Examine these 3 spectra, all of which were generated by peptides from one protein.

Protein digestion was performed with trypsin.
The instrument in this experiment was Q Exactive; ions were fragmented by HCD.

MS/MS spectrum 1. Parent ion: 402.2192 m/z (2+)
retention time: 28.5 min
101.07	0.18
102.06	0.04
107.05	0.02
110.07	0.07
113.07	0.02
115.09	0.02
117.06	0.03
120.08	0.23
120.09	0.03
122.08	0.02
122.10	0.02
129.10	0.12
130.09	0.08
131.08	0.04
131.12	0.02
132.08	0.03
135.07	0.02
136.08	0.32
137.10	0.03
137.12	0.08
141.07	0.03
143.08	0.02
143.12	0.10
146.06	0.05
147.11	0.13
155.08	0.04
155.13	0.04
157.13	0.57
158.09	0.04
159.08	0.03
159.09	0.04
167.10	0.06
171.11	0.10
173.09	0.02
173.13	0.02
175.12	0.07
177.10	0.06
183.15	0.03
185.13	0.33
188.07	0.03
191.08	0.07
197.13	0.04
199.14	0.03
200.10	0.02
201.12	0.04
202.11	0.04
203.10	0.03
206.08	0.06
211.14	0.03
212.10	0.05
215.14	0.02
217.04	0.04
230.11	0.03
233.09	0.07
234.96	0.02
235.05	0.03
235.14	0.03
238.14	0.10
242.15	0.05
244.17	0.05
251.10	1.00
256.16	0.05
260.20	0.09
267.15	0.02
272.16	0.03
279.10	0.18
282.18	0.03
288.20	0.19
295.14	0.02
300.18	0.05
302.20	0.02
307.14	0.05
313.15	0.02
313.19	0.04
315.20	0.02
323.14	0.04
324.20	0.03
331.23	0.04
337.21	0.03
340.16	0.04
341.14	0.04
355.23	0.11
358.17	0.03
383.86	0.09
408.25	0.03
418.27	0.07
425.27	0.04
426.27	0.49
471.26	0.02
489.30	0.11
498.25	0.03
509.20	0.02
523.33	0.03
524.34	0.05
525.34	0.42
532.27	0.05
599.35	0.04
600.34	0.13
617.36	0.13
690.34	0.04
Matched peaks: 185.13 [y1]; 256.16 [y2]; 355.23 [y3]; 426.27 [y4]; 525.34 [y5]; 279.10 [b2]; 251.10 [a2]; 242.15 [AVA internal]; 136.08 [immonium Y]
Candidates: {"DYVAVAR(+10)": "almost certain, 98%"}

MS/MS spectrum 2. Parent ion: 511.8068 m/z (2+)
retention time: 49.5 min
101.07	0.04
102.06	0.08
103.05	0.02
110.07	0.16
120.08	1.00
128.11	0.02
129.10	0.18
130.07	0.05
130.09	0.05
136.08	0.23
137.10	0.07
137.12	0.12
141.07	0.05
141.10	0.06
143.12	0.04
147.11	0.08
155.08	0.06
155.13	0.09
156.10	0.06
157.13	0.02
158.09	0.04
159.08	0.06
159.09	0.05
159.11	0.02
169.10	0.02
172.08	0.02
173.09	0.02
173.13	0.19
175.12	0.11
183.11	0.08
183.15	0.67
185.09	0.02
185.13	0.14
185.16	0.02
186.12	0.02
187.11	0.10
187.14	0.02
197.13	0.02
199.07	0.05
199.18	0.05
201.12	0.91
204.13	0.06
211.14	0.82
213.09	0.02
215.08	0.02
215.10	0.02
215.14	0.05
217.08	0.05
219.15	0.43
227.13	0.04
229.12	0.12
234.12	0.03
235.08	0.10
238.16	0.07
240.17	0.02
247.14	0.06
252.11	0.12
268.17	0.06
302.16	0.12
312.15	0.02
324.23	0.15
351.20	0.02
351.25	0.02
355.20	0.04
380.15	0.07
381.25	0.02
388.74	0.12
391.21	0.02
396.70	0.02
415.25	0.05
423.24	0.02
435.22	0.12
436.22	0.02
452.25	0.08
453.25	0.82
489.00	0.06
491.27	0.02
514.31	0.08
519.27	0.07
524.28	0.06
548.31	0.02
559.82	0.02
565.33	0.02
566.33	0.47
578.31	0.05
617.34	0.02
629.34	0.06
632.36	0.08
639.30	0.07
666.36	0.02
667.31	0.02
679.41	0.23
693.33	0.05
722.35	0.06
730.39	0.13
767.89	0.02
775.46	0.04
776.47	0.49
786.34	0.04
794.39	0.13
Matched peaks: 185.13 [y1]; 453.25 [y4]; 227.13 [y4²⁺]; 566.33 [y5]; 679.41 [y6]; 776.47 [y7]; 388.74 [y7²⁺]; 247.14 [b2]; 436.22 [y4-NH3]; 219.15 [a2]; 268.17 [LPG internal]; 324.23 [PLL internal]; 381.25 [LLPG internal]; 120.08 [immonium F]
Candidates: {"FVPLLPGNR(+10)": "almost certain, 99%"}

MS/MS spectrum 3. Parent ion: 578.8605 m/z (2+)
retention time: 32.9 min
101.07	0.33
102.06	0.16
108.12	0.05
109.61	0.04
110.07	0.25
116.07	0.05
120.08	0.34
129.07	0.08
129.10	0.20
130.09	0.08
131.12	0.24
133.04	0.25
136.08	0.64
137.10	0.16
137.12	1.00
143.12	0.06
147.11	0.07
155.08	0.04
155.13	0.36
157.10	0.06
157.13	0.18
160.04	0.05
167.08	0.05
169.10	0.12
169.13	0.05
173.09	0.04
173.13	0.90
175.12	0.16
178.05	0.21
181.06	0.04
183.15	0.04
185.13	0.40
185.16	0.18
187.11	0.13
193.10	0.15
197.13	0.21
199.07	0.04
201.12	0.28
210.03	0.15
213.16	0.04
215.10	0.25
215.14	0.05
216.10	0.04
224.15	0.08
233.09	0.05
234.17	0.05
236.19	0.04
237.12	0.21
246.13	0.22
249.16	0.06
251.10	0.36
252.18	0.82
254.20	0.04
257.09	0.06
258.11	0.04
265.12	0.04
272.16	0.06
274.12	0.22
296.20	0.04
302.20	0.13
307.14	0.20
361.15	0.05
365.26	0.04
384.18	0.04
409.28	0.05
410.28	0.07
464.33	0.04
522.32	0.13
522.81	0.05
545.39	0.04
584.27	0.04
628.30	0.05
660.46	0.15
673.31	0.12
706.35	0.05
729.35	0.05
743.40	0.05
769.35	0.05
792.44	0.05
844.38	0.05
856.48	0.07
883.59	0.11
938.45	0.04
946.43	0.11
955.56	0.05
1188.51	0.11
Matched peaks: 155.13 [y1]; 252.18 [y2]; 365.26 [y3]; 464.33 [y4]; 660.46 [y6]; 883.59 [y8]; 522.32 [y9²⁺]; 274.12 [b2]; 361.15 [b3]; 137.12 [y1-H2O]; 234.17 [y2-H2O]; 246.13 [a2]; 133.04 [immonium C(cam)]
Candidates: {"IC(cam)SK(+8)PVVLPK(+8)": "almost certain, 99%"}

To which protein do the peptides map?
DNA-dependent protein kinase catalytic subunit (PRKDC, P78527, Homo sapiens).